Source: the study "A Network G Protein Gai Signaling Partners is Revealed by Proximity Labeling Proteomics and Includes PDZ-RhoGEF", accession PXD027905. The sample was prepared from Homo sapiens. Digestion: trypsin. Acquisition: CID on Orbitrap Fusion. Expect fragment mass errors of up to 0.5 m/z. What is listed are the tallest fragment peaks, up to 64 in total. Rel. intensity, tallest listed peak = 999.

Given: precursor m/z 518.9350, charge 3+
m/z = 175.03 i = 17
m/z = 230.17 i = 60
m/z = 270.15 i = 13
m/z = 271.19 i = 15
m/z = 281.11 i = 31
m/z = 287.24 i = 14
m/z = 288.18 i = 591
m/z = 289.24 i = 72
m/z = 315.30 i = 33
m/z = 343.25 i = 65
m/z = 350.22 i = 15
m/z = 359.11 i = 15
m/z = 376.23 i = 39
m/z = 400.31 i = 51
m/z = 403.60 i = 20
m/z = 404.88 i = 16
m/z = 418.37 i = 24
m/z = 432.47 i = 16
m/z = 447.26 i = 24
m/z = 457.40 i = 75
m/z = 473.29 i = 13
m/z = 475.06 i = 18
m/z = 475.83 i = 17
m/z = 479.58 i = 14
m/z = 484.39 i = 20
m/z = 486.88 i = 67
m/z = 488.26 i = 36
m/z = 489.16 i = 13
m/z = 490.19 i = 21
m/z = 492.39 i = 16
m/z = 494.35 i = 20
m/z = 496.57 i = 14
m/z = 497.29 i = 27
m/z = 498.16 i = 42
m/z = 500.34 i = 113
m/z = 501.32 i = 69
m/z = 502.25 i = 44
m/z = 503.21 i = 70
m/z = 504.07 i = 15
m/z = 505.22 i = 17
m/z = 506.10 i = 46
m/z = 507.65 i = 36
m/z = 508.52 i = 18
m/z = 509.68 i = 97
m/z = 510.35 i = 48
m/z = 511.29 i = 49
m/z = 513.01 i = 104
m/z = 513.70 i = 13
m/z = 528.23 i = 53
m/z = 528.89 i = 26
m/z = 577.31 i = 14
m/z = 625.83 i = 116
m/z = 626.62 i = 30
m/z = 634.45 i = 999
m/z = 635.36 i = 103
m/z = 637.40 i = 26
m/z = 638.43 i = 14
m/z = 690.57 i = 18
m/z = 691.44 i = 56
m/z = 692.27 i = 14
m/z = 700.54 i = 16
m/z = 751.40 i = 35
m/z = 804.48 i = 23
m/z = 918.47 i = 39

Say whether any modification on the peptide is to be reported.
Affirmative: a TMT 6/10/11-plex tag on the N-terminus.

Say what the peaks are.
y2: 288.18
y6^2: 376.23
b2: 490.19
y4: 500.34
prec-H2O^3: 513.01
b9^2: 634.45
y5: 637.40
y5+i: 638.43
b4: 691.44
b4+i: 692.27
y6: 751.40
b5: 804.48
b6: 918.47

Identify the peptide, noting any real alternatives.
(tmt)-EMSNINHPDIR
Est. probability: 99%

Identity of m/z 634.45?
m/z 634.45 is due to b9^2, that is, the first 9 residues (EMSNINHPD), charge 2+.